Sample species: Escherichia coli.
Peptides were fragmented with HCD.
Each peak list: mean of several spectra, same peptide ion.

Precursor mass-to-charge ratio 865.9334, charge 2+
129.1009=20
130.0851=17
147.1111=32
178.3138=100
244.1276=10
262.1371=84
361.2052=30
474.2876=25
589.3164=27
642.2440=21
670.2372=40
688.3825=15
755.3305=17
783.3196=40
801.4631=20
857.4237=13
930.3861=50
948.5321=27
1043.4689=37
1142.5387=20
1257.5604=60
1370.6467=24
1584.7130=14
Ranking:
#1 SGGTDN(+0.98)HLFLVDLVDK [99%]
Backbone bonds with an ion: 9 of 15
Order taken from the database: S1-H7
Explained peaks: 147.1111 is y1, 262.1371 is y2, 361.2052 is y3, 474.2876 is y4, 589.3164 is y5, 688.3825 is y6, 801.4631 is y7, 948.5321 is y8, 670.2372 is b7, 783.3196 is b8, 930.3861 is b9, 1043.4689 is b10, 1142.5387 is b11, 1257.5604 is b12, 1370.6467 is b13, 129.1009 is y1-H2O, 130.0851 is y1-NH3, 244.1276 is y2-H2O, 642.2440 is a7, 755.3305 is a8